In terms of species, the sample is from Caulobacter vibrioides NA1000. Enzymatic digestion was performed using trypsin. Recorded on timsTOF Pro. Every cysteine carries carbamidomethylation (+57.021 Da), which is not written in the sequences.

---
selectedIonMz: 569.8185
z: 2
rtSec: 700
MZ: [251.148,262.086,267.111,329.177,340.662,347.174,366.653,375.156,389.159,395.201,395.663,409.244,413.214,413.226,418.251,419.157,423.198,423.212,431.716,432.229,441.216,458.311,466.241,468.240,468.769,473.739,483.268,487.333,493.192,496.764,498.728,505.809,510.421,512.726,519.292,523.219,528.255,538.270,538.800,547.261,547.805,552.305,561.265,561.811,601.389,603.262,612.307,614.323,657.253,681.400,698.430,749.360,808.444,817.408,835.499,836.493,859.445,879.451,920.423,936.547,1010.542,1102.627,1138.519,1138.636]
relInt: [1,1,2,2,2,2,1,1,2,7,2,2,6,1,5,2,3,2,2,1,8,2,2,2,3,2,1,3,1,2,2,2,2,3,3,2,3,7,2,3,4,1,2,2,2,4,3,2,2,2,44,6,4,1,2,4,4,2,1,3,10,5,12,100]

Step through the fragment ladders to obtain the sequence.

Neutral precursor mass: 1137.622 Da, from m/z 569.8185 at charge 2+.

Here is the y series, read from the C-terminus and starting from water plus a proton (19.018):
y 487.333: +468.315 = an unread stretch
y 601.389: +114.056 = N
y 698.430: +97.041 = P
y 835.499: +137.069 = H
y 936.547: +101.048 = T
Mass difference, last y ion to MH+: 202.08 = possibly A + M, or T + T (order not shown)

Here is the b series, read from the N-terminus and starting from a proton (1.007):
b 441.216: +440.209 = an unread stretch
b 538.270: +97.054 = P

That gives {202.08}THPN{468.315}; these steps do not settle the rest.

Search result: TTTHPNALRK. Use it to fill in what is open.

202.08 Da is TT, whose residues add up to 202.095.
468.315 Da is ALRK, whose residues add up to 468.317.
The whole peptide comes to 1137.625 Da, against 1137.622 measured.

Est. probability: 99%
Annotated peaks: [(1138.636, "precursor"), (698.430, "y6"), (441.216, "b4"), (538.270, "b5"), (413.214, "a4"), (418.251, "y7 2+"), (487.333, "y4"), (936.547, "y8"), (468.769, "y8 2+"), (519.292, "y9 2+"), (423.198, "b4-H2O"), (681.400, "y6-NH3"), (835.499, "y7"), (601.389, "y5"), (496.764, "b9 2+")]